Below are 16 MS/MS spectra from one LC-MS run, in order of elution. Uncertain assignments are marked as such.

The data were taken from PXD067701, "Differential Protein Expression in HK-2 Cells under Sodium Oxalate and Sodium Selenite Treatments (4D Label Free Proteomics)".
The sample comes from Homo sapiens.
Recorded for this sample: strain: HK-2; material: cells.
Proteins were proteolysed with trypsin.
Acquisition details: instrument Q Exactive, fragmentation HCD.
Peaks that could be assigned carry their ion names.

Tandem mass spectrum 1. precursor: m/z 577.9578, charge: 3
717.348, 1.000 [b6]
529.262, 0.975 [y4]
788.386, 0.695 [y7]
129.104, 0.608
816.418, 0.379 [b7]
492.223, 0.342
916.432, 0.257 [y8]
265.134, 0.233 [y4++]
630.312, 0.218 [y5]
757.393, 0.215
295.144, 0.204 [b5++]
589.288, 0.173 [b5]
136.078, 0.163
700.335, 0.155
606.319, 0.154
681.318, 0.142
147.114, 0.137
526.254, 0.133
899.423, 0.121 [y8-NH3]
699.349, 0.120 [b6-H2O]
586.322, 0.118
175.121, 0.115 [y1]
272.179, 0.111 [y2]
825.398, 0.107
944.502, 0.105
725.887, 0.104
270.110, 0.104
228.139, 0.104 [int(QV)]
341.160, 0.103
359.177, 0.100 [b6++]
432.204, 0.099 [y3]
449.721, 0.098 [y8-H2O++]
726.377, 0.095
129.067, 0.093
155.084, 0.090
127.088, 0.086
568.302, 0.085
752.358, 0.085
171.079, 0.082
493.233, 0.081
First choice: KTTEEQVQASTPC(+57.02)PR (99%)
From protein: Ribosome biogenesis protein BOP1 (BOP1, Q14137)
Taxon: Homo sapiens
Measured neutral mass: 1730.852 Da
Order not shown by the fragments: K1-E5, A9-S10

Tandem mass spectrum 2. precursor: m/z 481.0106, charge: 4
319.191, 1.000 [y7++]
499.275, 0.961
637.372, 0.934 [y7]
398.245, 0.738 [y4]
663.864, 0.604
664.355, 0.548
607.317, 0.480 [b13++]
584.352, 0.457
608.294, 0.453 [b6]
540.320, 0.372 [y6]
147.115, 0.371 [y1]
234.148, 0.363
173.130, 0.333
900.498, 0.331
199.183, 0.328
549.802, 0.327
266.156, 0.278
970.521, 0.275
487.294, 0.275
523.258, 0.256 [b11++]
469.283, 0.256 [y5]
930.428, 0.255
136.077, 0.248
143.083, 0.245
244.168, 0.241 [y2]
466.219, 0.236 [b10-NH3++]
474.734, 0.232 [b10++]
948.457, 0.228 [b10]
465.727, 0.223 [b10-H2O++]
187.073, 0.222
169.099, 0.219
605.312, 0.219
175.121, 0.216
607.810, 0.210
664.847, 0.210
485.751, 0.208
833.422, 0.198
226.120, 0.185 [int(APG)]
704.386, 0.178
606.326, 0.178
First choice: GSTHPQPGVSPPAAPAAPGPK (90%)
From protein: Glutaminase kidney isoform, mitochondrial (GLS, O94925)
Taxon: Homo sapiens
Measured neutral mass: 1920.013 Da
Order not shown by the fragments: G1-Q6, P7-S10, P12-A13, P18-G19

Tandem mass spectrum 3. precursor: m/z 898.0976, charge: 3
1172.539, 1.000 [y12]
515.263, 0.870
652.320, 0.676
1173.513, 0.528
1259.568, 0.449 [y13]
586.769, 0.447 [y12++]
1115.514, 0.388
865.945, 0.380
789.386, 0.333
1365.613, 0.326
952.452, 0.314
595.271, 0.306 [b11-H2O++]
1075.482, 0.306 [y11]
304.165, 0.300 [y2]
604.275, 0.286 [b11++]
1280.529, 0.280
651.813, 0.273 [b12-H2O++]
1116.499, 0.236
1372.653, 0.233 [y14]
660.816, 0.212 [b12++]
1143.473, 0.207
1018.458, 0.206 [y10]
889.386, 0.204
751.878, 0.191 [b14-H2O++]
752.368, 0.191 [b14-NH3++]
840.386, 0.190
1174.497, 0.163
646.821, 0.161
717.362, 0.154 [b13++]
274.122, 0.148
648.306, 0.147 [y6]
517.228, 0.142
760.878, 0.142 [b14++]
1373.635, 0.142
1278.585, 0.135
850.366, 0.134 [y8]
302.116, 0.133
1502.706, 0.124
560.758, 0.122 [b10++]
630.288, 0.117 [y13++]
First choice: NMLHQSNAHSSILSPGPASDASADER (90%)
From protein: Amphoterin-induced protein 2 (AMIGO2, Q86SJ2)
Taxon: Homo sapiens
Measured neutral mass: 2691.271 Da
Order not shown by the fragments: N1-S10, P17-A18, S19-D20, A21-D24, E25-R26
Looks chimeric with: DWQSYYYHHPQDR, 2+, precursor 897.90. Ions: b2 302.116, y4 515.263, y6 789.386, y7 952.452, y8 1115.514, b8 1143.473, y9 1278.585, b9 1280.529, y10 1365.613

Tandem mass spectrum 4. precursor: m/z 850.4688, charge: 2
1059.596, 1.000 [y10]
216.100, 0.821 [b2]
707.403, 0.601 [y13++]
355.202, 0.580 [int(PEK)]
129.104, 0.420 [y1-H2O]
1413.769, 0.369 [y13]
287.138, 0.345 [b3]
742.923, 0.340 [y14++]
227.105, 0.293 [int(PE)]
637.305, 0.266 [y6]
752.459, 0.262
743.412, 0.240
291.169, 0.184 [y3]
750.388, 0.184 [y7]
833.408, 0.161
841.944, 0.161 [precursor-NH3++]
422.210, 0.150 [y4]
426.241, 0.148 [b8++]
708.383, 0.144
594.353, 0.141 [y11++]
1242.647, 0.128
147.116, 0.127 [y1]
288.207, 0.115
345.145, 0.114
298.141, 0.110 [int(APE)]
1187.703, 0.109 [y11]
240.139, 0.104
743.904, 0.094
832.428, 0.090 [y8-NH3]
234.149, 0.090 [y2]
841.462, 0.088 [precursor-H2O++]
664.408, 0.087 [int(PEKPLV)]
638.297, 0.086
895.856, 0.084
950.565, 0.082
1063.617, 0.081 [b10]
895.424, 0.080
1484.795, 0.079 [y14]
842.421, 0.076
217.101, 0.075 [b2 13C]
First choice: SQAPEKPLVISQMGSK (99%)
From protein: RNA exonuclease 4 (REXO4, Q9GZR2)
Taxon: Homo sapiens
Measured neutral mass: 1698.923 Da
Order not shown by the fragments: S1-Q2, P4-E5, P7-L8, S11-Q12

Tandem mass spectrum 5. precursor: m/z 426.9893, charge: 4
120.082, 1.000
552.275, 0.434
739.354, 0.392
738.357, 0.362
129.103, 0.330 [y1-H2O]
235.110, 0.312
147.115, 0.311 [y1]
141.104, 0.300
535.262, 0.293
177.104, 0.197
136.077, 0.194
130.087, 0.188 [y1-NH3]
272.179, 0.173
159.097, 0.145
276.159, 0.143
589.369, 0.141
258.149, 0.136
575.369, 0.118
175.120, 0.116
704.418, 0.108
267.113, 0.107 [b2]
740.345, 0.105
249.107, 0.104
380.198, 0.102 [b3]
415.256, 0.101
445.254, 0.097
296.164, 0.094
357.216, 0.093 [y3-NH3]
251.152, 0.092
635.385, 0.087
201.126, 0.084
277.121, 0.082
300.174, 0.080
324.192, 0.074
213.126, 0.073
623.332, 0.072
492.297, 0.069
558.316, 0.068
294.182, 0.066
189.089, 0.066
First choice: EHLASMIHLTPTQVK (60%); alternatively something else (40%)
Measured neutral mass: 1703.928 Da

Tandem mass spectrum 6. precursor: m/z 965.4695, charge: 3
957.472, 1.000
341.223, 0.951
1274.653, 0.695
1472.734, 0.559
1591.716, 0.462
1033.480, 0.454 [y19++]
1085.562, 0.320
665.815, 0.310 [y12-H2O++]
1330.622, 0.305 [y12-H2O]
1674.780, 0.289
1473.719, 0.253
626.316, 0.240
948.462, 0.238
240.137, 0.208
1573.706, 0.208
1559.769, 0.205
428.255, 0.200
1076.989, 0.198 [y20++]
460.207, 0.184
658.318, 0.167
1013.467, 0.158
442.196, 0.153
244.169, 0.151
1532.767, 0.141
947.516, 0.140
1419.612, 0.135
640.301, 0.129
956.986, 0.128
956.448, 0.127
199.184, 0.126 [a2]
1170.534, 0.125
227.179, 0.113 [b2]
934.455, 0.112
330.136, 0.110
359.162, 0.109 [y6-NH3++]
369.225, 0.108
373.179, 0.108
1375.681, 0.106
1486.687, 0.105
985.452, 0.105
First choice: LIEEAWSPPAEGEHSLEGEVHYSAEK (60%); alternatively something else (40%)
Measured neutral mass: 2893.387 Da

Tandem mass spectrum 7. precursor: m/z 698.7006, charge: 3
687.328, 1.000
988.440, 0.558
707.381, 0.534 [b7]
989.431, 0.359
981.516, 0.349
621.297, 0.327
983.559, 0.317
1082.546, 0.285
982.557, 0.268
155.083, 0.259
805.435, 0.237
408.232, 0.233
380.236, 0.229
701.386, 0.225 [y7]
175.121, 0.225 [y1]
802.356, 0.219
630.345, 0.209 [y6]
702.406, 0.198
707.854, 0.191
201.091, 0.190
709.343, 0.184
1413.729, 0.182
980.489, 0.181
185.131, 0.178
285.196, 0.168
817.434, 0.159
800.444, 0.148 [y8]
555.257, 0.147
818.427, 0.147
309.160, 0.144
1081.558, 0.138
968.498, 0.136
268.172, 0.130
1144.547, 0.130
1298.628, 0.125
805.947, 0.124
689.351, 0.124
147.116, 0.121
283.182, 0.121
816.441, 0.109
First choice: THVNAIALQGC(+57.02)EVAPGFGPR (90%)
From protein: Actin filament-associated protein 1-like 1 (AFAP1L1, Q8TED9)
Taxon: Homo sapiens
Measured neutral mass: 2093.080 Da
Order not shown by the fragments: T1-A7, L8-E12, P15-P19

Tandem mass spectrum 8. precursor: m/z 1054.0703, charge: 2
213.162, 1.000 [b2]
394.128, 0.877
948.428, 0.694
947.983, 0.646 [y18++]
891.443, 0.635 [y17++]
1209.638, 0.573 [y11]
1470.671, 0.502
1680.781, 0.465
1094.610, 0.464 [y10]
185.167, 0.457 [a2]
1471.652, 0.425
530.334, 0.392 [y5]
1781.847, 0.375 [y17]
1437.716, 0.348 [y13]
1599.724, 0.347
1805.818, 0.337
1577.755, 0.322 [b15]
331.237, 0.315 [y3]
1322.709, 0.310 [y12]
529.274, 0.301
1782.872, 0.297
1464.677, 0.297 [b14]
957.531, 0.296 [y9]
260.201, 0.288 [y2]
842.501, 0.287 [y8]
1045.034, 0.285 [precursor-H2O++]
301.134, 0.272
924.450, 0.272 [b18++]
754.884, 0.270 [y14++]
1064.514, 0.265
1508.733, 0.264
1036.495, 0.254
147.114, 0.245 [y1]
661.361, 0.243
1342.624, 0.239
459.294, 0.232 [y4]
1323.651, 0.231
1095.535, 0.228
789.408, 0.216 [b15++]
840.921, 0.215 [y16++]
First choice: IVITGDADIDHDQALAQAIK (99%)
From protein: Band 4.1-like protein 3 (EPB41L3, Q9Y2J2)
Taxon: Homo sapiens
Measured neutral mass: 2106.126 Da
Order not shown by the fragments: I1-V2, G5-D6, Q13-A14

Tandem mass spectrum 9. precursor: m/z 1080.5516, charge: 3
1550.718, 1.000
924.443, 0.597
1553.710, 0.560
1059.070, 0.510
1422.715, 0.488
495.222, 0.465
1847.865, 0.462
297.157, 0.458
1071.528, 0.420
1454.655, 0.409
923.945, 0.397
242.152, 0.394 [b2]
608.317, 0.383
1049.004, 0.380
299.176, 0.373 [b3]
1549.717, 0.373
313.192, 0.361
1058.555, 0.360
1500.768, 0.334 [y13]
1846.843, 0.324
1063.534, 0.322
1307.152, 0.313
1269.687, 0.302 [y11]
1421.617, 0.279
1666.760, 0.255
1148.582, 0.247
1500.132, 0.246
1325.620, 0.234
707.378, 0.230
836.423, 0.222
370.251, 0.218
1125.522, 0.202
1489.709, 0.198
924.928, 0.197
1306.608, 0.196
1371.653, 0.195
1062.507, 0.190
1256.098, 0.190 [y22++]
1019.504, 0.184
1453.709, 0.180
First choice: LQGVTETTDTSALVHWC(+57.02)APNSVVHGYQIR (60%); alternatively something else (40%)
Measured neutral mass: 3238.633 Da

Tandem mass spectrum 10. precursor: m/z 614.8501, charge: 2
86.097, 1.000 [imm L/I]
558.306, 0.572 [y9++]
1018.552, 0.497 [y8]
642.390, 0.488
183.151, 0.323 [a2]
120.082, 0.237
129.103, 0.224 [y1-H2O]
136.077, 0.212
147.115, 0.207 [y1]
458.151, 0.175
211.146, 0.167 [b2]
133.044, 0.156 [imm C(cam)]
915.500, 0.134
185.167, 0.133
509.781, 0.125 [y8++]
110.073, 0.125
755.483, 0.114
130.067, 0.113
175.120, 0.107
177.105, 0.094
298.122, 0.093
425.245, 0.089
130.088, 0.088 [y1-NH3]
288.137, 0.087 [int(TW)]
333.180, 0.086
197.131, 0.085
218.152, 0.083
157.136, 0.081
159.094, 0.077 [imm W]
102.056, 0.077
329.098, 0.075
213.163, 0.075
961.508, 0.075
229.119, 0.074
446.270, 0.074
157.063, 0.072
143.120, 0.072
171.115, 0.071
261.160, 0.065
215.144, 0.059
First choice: LPPTLC(+57.02)TWLK (90%)
From protein: Rab3 GTPase-activating protein non-catalytic subunit (RAB3GAP2, Q9H2M9)
Taxon: Homo sapiens
Measured neutral mass: 1227.686 Da
Order not shown by the fragments: P3-L9

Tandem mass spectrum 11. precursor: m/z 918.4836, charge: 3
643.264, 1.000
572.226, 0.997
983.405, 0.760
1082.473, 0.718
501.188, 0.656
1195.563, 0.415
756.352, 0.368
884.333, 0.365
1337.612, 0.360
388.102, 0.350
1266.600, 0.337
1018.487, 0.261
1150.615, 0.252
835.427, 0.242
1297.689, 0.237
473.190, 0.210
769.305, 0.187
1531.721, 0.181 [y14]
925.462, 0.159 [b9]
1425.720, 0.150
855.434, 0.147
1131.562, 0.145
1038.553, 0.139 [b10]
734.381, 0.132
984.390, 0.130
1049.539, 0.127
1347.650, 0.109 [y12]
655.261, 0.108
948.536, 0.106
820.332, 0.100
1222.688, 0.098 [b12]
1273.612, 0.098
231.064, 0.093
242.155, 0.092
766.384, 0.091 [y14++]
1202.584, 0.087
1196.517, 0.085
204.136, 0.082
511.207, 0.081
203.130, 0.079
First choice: IGC(+57.02)HGSSLLILAPSEAEYVNSLASHK (60%); alternatively something else (40%)
Measured neutral mass: 2752.429 Da

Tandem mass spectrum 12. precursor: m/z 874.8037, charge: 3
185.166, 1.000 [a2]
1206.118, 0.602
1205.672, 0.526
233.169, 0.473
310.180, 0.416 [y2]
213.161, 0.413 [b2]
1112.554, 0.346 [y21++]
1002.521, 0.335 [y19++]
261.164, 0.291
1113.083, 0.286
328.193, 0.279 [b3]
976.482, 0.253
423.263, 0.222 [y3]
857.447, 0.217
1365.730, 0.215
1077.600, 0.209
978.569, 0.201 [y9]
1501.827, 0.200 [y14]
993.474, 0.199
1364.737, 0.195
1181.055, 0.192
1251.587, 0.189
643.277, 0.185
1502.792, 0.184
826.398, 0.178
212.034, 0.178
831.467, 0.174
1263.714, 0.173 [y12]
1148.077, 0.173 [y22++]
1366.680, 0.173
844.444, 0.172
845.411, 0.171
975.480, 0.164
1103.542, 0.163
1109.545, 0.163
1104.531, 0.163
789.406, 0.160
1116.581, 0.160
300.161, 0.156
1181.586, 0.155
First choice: LVDAGYC(+57.02)AASLHTSVVANSVALLYK (90%)
From protein: Unhealthy ribosome biogenesis protein 2 homolog (URB2, Q14146)
Taxon: Homo sapiens
Measured neutral mass: 2621.389 Da
Order not shown by the fragments: L1-V2, G5-Y6, C7-L11, H12-T13, S14-V16, A17-L22, Y24-K25

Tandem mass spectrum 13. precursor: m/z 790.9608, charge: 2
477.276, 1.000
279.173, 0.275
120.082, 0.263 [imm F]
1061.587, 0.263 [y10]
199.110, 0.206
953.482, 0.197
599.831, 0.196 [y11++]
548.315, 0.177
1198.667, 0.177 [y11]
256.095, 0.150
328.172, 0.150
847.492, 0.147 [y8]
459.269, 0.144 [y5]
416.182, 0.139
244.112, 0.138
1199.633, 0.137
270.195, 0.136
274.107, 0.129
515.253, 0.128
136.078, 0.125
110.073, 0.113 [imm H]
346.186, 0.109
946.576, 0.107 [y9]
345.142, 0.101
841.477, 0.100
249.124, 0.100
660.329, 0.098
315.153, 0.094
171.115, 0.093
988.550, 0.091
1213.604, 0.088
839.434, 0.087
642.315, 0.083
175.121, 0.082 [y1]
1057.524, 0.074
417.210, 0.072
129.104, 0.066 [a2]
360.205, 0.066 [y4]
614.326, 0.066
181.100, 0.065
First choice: VGLIHDVFQLVGAGR (90%)
From protein: Endoplasmic reticulum aminopeptidase 2 (ERAP2, Q6P179)
Taxon: Homo sapiens
Measured neutral mass: 1579.907 Da
Order not shown by the fragments: V1-I4, F8-L10, G12-G14
Looks chimeric with: DSAAAVVVYDITNVNSFQQTTK, 3+, precursor 791.07. Ions: b3 274.107, b5 416.182, y4 477.276, b6 515.253, b7 614.326, y7 839.434, y8 953.482

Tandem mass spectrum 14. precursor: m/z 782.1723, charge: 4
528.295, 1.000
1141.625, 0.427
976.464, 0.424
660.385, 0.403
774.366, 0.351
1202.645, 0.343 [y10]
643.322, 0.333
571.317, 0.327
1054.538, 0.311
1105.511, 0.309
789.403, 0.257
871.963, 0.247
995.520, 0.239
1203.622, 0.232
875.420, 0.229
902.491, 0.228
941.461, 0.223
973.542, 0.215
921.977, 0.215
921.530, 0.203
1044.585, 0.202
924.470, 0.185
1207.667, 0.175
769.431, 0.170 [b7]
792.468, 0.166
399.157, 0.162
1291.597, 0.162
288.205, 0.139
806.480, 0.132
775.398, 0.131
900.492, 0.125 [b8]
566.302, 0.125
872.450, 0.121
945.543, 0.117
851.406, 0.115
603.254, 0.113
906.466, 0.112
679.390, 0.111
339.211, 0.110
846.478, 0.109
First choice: TQAILLEMVGDLPDADIKPPENVLFVC(+57.02)K (60%); alternatively something else (40%)
Measured neutral mass: 3124.660 Da

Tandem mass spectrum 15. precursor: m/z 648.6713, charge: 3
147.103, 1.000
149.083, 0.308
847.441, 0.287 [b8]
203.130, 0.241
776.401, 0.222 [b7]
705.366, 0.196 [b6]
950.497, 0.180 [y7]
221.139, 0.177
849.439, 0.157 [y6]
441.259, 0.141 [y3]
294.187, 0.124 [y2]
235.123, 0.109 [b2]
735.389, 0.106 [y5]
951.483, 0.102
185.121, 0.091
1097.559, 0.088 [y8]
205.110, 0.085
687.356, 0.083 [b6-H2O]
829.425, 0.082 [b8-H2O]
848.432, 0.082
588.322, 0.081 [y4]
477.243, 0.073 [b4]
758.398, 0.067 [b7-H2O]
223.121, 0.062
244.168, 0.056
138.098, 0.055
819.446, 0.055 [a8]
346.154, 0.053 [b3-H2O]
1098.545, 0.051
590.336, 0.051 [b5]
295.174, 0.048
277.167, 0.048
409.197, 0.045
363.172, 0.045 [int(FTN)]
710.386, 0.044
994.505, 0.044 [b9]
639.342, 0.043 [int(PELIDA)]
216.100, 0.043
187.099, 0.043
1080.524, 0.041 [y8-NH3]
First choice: HPELIDAAFTNFFFFK (99%)
From protein: Protein O-glucosyltransferase 2 (POGLUT2, Q6UW63)
Taxon: Homo sapiens
Measured neutral mass: 1942.992 Da
Order not shown by the fragments: H1-P2, E3-L4, F15-K16

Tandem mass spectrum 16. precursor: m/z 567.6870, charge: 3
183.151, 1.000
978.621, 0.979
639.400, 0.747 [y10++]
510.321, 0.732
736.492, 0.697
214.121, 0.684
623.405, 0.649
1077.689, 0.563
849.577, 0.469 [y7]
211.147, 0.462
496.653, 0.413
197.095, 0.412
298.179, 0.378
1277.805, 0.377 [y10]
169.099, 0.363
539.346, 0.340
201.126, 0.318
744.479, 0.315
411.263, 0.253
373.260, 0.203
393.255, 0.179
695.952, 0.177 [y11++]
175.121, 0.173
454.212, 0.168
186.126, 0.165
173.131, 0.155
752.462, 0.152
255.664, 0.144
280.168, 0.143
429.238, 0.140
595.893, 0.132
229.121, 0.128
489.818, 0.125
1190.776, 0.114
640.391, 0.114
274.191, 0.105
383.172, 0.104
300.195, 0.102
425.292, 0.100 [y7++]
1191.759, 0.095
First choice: YFIEWIIILILHK (90%)
From protein: tRNA (guanosine(18)-2'-O)-methyltransferase TARBP1 (TARBP1, Q13395)
Taxon: Homo sapiens
Measured neutral mass: 1700.039 Da
Order not shown by the fragments: Y1-F2, E4-I6, I7-K13